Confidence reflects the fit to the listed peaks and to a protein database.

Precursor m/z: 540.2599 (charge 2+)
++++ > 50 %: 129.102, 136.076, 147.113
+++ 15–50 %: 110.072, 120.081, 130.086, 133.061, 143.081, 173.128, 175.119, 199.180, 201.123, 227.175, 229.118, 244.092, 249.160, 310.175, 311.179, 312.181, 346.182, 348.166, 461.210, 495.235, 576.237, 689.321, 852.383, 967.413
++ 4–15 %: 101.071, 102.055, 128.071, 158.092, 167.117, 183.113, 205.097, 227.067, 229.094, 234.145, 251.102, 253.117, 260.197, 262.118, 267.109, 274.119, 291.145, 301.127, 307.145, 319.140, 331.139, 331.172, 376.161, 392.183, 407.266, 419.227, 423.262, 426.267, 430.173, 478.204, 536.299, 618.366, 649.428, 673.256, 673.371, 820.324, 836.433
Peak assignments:
mz,ion
147.113,y1
260.197,y2
407.266,y3
673.371,y5
836.433,y6
244.092,b2
673.256,b5
820.324,b6
129.102,y1-H2O
130.086,y1-NH3
227.067,b2-NH3
430.173,int(YHE)
101.071,imm. Q
102.055,imm. E
110.072,imm. H
120.081,imm. F
136.076,imm. Y
Peptide matches: {"DQYHEFLK": "99%"}
Modified residues: none
Molecular formula: C50H70N12O15
Calculated monoisotopic mass: 1078.5084 Da
Explained intensity: 37%
Bond coverage: 5 of 7
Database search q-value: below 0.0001
Source protein: Nucleolar complex protein 1 (Noc1, Q9VTE6)
Protein's organism: Drosophila melanogaster
Measured neutral mass: 1078.505 Da
Stretches of unproven order: D1-Q2, H4-E5

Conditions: The sample comes from Drosophila melanogaster. Peptides were generated by digestion with trypsin. These are HCD spectra acquired on Q Exactive.